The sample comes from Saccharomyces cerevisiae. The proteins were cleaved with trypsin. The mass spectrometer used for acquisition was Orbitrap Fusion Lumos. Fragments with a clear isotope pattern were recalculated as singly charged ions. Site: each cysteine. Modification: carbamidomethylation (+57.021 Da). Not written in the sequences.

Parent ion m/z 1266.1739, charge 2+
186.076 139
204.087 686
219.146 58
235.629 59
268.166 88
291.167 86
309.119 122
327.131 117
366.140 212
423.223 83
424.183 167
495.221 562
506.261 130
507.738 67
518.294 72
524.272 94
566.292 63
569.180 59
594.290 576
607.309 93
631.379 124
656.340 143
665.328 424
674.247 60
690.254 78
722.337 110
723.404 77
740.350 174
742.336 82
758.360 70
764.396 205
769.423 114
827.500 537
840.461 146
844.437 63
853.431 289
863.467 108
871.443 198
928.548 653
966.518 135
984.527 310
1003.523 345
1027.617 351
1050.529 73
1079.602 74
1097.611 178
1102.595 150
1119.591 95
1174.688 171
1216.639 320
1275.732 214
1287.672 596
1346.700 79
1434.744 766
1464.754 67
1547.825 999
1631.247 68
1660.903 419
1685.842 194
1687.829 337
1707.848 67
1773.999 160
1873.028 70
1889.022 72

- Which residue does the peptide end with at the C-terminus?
  Histidine, H.

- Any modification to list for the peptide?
  None.

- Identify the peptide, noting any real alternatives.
  EPLTTTDLILFANVYALNSSLVH
Probability correct: 99%
Also possible: n/a

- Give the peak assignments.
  [(423.223, "b4-H2O"), (524.272, "b5-H2O"), (656.340, "y6"), (740.350, "b7-H2O"), (758.360, "b7"), (769.423, "y7"), (840.461, "y8"), (853.431, "b8-H2O"), (871.443, "b8"), (966.518, "b9-H2O"), (984.527, "b9"), (1003.523, "y9"), (1079.602, "b10-H2O"), (1097.611, "b10"), (1102.595, "y10"), (1216.639, "y11"), (1287.672, "y12"), (1434.744, "y13"), (1547.825, "y14"), (1660.903, "y15"), (1773.999, "y16"), (1889.022, "y17")]